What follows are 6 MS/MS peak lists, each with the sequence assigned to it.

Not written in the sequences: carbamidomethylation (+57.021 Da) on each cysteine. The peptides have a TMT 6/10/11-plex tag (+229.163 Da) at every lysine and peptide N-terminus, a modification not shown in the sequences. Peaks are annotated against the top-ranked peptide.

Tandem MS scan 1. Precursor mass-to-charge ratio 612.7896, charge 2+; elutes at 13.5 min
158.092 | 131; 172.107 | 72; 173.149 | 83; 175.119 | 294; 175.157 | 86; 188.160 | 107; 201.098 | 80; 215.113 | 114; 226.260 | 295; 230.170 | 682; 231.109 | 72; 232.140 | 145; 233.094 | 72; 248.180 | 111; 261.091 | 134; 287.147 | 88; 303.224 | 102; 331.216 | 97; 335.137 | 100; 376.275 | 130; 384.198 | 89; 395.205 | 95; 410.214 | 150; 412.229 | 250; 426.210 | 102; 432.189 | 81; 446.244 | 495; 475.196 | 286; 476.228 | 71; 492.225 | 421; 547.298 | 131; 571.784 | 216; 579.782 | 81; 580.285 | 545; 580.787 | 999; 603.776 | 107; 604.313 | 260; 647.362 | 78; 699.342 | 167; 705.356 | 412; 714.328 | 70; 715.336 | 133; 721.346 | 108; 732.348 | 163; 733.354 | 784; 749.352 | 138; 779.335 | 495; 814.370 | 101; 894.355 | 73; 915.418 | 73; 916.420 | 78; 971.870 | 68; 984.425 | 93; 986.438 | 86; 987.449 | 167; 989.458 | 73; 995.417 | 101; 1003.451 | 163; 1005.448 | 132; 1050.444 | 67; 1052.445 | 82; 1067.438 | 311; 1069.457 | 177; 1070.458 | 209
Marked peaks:
b5: 733.354
intact tag: 230.170
y7: 779.335
b2: 446.244
y4: 492.225
a5: 705.356
y1: 175.119
y4-NH3: 475.196
b4: 604.313
y2: 232.140
b5-H2O: 715.336
b3: 547.298
y1-NH3: 158.092
y2-NH3: 215.113
precursor-H2O++: 603.776
a1: 303.224
b1: 331.216
y8: 894.355
Peptide: TDTGEPM[Dioxidation]GR
Probability correct: 85%
Alternative assignments: something unlisted, 15%
Modifications: dioxidation on M7
Theoretical neutral mass: 1223.5655 Da
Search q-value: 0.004
Stretches of unproven order: P6-M7

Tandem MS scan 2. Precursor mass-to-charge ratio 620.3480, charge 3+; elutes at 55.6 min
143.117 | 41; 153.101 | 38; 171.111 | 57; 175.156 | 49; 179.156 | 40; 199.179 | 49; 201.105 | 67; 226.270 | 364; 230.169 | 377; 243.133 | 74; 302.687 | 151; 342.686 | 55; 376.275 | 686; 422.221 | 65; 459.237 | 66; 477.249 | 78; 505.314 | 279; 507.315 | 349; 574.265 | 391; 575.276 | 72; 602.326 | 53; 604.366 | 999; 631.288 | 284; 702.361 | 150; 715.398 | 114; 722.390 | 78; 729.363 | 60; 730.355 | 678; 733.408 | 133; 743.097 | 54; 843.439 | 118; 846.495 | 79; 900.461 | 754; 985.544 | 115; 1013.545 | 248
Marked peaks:
y3: 604.366
b7: 900.461
y1: 376.275
b5: 730.355
b3: 574.265
intact tag: 230.169
y2: 507.315
b4: 631.288
b8: 1013.545
y3++: 302.687
a5: 702.361
y4: 733.408
b6: 843.439
a8: 985.544
y4-H2O: 715.398
y5: 846.495
int(LE): 243.133
b2: 459.237
int(IG): 171.111
int(IG-CO): 143.117
Peptide: DNN[Deamidated]GVIGLLEPMK
Probability correct: 98%
Modifications: deamidation on N3
Theoretical neutral mass: 1858.0276 Da
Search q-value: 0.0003
Stretches of unproven order: D1-N2

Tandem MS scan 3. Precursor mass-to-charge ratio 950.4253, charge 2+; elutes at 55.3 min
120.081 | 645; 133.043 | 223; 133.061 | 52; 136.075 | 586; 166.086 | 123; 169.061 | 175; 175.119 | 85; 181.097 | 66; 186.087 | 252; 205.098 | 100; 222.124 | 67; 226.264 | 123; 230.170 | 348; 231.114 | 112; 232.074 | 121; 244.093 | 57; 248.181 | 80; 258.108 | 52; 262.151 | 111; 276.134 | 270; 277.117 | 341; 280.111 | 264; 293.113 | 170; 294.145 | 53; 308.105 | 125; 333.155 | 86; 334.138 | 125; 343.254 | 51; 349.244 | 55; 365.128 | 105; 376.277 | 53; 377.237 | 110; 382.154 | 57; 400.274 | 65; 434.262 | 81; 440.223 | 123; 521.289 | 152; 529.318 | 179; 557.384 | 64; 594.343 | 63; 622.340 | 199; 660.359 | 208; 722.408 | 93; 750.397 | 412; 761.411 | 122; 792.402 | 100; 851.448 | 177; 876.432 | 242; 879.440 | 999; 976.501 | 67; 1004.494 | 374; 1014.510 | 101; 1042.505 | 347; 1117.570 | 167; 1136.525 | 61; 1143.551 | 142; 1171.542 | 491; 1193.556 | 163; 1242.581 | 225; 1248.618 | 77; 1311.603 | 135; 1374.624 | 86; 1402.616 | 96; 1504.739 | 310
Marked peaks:
b6: 879.440
immonium F: 120.081
immonium Y: 136.075
b8: 1171.542
b5: 750.397
intact tag: 230.170
b7: 1042.505
y2-NH3: 277.117
y2-H2O: 276.134
int(CF-CO): 280.111
int(GQ): 186.087
b9: 1242.581
immonium C(cam): 133.043
b4: 622.340
a6: 851.448
int(EY): 293.113
b3: 521.289
a8: 1143.551
int(CF): 308.105
y3-NH3: 334.138
y1: 166.086
int(AC): 232.074
b1: 377.237
int(CFG): 365.128
a7: 1014.510
int(FG): 205.098
b10: 1402.616
y3-H2O: 333.155
a10: 1374.624
b2: 434.262
a4: 594.343
a1: 349.244
y2: 294.145
int(QE): 258.108
Peptide: FGSTQEYEACFGQF
Probability correct: 99%
Modifications: only the fixed ones
Theoretical neutral mass: 1898.8348 Da
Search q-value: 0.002
Termini: one end was not made by the enzyme
Stretches of unproven order: F11-G12

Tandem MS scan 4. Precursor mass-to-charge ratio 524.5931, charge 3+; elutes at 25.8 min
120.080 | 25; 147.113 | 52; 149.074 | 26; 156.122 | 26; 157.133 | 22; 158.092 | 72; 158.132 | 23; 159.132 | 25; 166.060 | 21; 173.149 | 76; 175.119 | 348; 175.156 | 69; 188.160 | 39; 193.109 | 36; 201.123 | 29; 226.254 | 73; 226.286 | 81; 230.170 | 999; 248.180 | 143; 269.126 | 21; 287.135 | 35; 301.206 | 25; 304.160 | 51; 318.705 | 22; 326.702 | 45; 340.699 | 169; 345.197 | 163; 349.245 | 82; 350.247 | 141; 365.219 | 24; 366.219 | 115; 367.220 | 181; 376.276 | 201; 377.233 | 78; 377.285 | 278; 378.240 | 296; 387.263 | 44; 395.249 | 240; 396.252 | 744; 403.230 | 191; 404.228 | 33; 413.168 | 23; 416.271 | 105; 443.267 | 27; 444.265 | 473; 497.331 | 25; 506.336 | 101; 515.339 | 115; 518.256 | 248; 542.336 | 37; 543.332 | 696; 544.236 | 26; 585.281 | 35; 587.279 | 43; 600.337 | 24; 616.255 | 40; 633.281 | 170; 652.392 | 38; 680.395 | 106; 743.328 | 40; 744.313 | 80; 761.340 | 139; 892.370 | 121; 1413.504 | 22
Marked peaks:
intact tag: 230.170
b3: 543.332
b2: 444.265
y1: 175.119
y4: 518.256
y3: 403.230
y5: 633.281
b4++: 340.699
b1: 345.197
y6: 761.340
a3: 515.339
b4: 680.395
a2: 416.271
y6-NH3: 744.313
y1-NH3: 158.092
y2: 304.160
y5-NH3: 616.255
y6-H2O: 743.328
a4: 652.392
b8++: 585.281
y2-NH3: 287.135
Peptide: DVVHMQN[Deamidated]DVER
Probability correct: 99%
Modifications: deamidation on N7
Theoretical neutral mass: 1570.7612 Da
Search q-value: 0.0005
Stretches of unproven order: none

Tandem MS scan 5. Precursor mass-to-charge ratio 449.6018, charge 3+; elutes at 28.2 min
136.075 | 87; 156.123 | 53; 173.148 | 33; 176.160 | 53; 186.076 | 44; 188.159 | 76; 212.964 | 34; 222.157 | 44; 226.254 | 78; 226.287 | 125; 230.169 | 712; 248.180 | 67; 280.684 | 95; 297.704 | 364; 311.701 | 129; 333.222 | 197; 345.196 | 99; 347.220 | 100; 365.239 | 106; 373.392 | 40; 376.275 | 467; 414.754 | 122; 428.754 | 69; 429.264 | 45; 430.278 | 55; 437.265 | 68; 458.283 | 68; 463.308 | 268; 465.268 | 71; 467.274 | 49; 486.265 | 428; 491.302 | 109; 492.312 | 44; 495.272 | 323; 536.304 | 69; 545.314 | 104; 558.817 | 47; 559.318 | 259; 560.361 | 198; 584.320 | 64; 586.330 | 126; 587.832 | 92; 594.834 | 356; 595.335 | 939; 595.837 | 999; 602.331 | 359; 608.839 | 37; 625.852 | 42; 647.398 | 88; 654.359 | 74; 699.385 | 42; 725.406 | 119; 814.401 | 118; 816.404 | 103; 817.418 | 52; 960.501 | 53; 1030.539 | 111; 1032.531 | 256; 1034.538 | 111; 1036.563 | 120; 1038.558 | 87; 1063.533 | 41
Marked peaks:
intact tag: 230.169
y1: 376.275
b4: 602.331
y2: 463.308
y3: 560.361
b3: 545.314
b1: 345.196
y3++: 280.684
y4: 647.398
b2: 458.283
b4-H2O: 584.320
a2: 430.278
b5: 699.385
Peptide: DISGPSPSK isolated at M+1
Probability correct: 90%
Modifications: only the fixed ones
Theoretical neutral mass: 1344.7655 Da
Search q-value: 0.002
Stretches of unproven order: none

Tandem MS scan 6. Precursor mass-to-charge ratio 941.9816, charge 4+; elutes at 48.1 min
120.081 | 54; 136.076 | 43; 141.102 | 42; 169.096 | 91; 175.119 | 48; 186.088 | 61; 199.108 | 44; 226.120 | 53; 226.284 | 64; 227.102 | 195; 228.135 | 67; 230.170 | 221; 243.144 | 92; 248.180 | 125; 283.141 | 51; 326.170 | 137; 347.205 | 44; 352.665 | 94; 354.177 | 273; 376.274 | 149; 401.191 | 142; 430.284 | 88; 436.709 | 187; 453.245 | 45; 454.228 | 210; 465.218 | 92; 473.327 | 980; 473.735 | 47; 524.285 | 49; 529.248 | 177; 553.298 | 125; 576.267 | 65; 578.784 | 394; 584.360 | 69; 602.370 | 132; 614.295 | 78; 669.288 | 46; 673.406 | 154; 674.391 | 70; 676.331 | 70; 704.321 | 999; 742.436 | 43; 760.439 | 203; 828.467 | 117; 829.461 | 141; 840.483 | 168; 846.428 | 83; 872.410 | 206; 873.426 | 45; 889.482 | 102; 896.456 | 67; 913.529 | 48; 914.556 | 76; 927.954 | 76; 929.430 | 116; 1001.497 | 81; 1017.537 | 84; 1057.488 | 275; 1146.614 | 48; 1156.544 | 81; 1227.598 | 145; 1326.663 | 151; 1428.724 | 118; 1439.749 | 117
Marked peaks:
b4: 704.321
y2: 473.327
b8: 1057.488
int(GQPA): 354.177
intact tag: 230.170
int(PEVQ): 454.228
b6: 872.410
y5: 760.439
int(PE): 227.102
y4: 673.406
b11: 1326.663
y1: 376.274
b10: 1227.598
int(PEV): 326.170
y3: 602.370
int(PEVQV): 553.298
y11: 1428.724
b12: 1439.749
b7: 929.430
y6: 889.482
int(PA): 169.096
y7: 1017.537
a4: 676.331
y3-H2O: 584.360
int(QV): 228.135
b3: 576.267
int(GQ): 186.088
int(QP): 226.120
int(GQP): 283.141
int(PAGQVA): 524.285
int(PAGQV): 453.245
int(PE-CO): 199.108
y5-H2O: 742.436
int(PA-CO): 141.102
Peptide: ECGQPAGQVAVLPEVQVTQNPANEQESAEPK isolated at M+2
Probability correct: 98%
Modifications: only the fixed ones
Theoretical neutral mass: 3761.8936 Da
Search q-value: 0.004
Stretches of unproven order: E1-G3, P5-A6, V9-A10, P13-N20, P21-E24

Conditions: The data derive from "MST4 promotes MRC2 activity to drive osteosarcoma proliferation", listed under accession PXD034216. Species: Homo sapiens. Experimental condition: strain: SaOS-2; material: osteosarcoma cells; tmt mix: MST4 overexpression and empty vector control, three replicates each. Proteolysis was carried out with trypsin. Tandem mass spectra were obtained on Orbitrap Fusion by means of HCD fragmentation.